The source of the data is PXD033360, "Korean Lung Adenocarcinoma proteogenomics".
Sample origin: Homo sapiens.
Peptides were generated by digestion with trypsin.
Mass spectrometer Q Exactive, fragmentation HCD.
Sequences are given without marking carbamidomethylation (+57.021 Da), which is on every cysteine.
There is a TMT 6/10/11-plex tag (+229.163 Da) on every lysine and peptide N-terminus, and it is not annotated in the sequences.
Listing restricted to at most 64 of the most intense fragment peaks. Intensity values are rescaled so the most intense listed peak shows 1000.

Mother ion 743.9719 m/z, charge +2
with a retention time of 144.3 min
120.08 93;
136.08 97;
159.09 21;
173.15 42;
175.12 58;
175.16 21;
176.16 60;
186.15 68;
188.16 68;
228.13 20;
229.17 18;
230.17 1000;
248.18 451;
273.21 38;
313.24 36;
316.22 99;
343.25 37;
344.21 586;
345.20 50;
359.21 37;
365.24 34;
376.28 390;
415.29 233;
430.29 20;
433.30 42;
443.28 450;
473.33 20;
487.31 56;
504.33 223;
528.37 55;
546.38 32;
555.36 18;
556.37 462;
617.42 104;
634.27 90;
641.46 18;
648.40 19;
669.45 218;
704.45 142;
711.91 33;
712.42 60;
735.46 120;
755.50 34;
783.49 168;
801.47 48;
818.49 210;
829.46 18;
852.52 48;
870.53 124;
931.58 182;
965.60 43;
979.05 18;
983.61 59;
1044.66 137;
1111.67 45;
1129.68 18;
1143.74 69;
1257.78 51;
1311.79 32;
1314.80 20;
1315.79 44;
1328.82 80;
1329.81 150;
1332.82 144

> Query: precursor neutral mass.
In daltons, 1485.929, from (m/z − 1.00728) × 2.

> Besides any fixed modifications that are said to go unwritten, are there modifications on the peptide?
No modification to report.

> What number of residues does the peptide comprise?
A total of 9 residues.

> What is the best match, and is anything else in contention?
NVLLNSLQK (0.99)

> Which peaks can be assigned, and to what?
internal LN 228.13 | intact tag 230.17 | a(1) 316.22 | b(1) 344.21 | y(1) 376.28 | a(2) 415.29 | b(2) 443.28 | y(2)-NH3 487.31 | y(2) 504.33 | a(3) 528.37 | b(3) 556.37 | y(3) 617.42 | a(4) 641.46 | b(4) 669.45 | y(4) 704.45 | precursor-NH3 2+ 735.46 | a(5) 755.50 | b(5) 783.49 | y(5)-NH3 801.47 | y(5) 818.49 | b(6)-H2O 852.52 | b(6) 870.53 | y(6) 931.58 | b(7)-H2O 965.60 | b(7) 983.61 | y(7) 1044.66 | b(8) 1111.67 | y(8) 1143.74

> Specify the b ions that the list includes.
b1, b2, b3, b4, b5, b6, b7 and b8.

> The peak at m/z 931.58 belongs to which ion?
m/z 931.58 represents y(6), namely the last 6 residues (LNSLQK), charge 1+.

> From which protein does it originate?
Biorientation of chromosomes in cell division protein 1-like 1 (BOD1L1, Q8NFC6), residues 2463 to 2471.